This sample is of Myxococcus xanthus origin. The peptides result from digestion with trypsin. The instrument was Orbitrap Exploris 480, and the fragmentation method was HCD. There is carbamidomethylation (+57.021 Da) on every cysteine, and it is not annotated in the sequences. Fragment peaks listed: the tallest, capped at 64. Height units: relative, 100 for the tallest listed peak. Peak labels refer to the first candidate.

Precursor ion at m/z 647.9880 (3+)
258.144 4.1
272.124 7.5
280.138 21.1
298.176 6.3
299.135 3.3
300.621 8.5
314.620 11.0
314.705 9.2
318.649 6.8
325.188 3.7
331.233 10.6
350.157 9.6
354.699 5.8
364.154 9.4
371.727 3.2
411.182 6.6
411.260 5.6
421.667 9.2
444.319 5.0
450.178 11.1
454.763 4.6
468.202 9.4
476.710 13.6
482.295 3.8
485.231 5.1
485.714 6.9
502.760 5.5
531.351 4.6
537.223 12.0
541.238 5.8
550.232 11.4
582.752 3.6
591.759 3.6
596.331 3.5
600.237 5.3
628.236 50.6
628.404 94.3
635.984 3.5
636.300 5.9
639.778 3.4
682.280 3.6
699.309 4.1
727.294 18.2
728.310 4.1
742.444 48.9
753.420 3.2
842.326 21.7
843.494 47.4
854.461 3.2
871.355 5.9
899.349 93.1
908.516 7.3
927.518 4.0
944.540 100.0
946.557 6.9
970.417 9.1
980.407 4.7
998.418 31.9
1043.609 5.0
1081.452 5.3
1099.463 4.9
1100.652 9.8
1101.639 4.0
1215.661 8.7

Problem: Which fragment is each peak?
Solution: 331.233 is y3, 444.319 is y4, 531.351 is y5, 628.404 is y6, 314.705 is y6 2+, 742.444 is y7, 371.727 is y7 2+, 843.494 is y8, 944.540 is y9, 1043.609 is y10, 1215.661 is y12, 280.138 is b3, 411.182 is b4, 468.202 is b5, 628.236 is b6, 314.620 is b6 2+, 727.294 is b7, 364.154 is b7 2+, 842.326 is b8, 421.667 is b8 2+, 899.349 is b9, 450.178 is b9 2+, 998.418 is b10, 1099.463 is b11, 550.232 is b11 2+, 927.518 is y9-NH3, 980.407 is b10-H2O, 1081.452 is b11-H2O, 591.759 is b12-H2O 2+, 600.237 is a6, 699.309 is a7, 871.355 is a9, 970.417 is a10, 258.144 is int(GVT), 272.124 is int(VDG), 298.176 is int(PSL), 299.135 is int(NPS), 411.260 is int(PSLL), 482.295 is int(PSLLA)

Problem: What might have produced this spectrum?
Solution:
  AHAMGCVDGVTTNPSLLAK, probability 99%

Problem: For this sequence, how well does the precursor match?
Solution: The expected m/z is 647.9889, making the error -1.4 ppm.

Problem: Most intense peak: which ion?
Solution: The signal at m/z 944.540 is annotated y9: the last 9 residues (TTNPSLLAK), charge 1+.

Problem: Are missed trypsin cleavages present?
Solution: No, none.

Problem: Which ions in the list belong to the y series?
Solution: y3, y4, y5, y6, y7, y8, y9, y10 and y12.